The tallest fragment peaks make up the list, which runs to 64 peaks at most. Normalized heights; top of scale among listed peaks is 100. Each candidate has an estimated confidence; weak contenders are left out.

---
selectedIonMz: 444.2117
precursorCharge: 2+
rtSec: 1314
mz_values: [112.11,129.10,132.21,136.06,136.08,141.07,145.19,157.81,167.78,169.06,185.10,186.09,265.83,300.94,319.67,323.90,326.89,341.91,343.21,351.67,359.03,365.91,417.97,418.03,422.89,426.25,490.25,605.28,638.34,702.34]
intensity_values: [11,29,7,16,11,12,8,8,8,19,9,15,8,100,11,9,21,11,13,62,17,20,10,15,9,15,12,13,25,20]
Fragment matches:
ion	m/z
y3 +PAR	343.21
y4 +M[Oxidation]	490.25
y5 +D	605.28
y6 +P	702.34
y6 2+	351.67
b2 +AN	186.09
y6-CH4SO	638.34
y6-CH4SO 2+	319.67
b2-NH3	169.06
Suggested sequence: ANPDM[Oxidation]PAR (prob. 99%)
Modified residues: oxidation on M5 | Calculated mass: 886.3967 Da | Cleavages seen: 4 of 7 | Precursor neutral mass: 886.409 Da | Residues the ladder does not order: A1-N2, P6-R8

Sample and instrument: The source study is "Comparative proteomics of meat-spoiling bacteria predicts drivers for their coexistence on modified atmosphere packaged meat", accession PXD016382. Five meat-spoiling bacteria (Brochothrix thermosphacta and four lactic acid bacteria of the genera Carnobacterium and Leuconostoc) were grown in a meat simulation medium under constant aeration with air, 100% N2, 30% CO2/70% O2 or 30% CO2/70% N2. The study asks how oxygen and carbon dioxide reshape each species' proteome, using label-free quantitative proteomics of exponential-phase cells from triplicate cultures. Sample conditions: material: bacterial cells; medium: meat simulation medium; time: exponential growth phase. The protease used was trypsin. The mass spectrometer used was Q Exactive HF-X, with HCD as the fragmentation method.